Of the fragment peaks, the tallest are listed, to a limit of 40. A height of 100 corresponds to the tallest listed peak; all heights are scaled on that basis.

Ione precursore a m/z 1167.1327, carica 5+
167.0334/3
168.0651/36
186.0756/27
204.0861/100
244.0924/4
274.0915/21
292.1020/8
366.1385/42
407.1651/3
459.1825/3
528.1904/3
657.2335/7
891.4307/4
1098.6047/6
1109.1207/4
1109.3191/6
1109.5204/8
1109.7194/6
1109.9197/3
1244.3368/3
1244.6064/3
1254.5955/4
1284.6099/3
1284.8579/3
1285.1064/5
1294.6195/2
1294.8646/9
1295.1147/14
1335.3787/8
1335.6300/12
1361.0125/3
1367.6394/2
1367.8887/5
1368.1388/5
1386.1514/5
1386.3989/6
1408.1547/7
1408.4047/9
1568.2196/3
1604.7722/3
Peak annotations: no assignments
Assignment: not identified
Measured neutral mass: 5830.627 Da

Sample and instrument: Protease used: trypsin. Peptide fragmentation: HCD.